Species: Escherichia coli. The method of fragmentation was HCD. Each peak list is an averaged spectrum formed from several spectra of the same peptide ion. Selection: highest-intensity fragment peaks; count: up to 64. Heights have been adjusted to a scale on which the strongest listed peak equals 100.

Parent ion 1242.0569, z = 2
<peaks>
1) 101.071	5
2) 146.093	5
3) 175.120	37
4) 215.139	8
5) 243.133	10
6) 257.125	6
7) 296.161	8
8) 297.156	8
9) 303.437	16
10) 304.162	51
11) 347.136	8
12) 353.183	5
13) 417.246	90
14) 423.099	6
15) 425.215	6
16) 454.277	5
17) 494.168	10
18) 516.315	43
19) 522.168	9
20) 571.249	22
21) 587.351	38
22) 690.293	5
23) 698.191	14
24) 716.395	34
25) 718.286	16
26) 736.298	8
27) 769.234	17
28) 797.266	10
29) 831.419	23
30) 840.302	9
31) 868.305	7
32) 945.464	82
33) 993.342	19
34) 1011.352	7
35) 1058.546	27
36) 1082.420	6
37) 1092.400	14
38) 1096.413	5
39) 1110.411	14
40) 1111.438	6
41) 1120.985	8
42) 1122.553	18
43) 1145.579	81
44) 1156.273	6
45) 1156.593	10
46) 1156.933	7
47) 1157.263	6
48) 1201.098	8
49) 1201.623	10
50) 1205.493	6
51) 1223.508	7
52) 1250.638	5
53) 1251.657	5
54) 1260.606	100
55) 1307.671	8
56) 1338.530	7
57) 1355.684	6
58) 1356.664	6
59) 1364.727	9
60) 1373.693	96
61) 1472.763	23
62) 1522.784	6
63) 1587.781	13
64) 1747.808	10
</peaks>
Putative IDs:
1. ELAGW(diox)M(ox)C(cam)DVLDSINDEAVIER [99%]
Modified residues: dioxidation on W5, oxidation on M6 and carbamidomethylation on C7; Source protein: Serine hydroxymethyltransferase (glyA, P0A825); Residues the ladder does not order: E1-L2, A3-M6
Labelled peaks:
ion	m/z
y1	175.120
a2	215.139
b2	243.133
b3-H2O	296.161
y2	304.162
internal-AGW(diox)	347.136
b4-H2O	353.183
y3	417.246
internal-M(ox)C(cam)D	423.099
internal-AGW(diox)M(ox)	494.168
y4	516.315
internal-M(ox)C(cam)DV	522.168
b5-H2O	571.249
y5	587.351
y6	716.395
b6-H2O	718.286
b6	736.298
y7	831.419
y8	945.464
b8-H2O	993.342
b8	1011.352
y9	1058.546
a9	1082.420
b9-H2O	1092.400
b9	1110.411
y19 2+	1120.985
y10	1145.579
b10-H2O	1205.493
b10	1223.508
y11	1260.606
b11	1338.530
y12-H2O	1355.684
y12-NH3	1356.664
y12	1373.693
y13	1472.763
y14	1587.781
y15	1747.808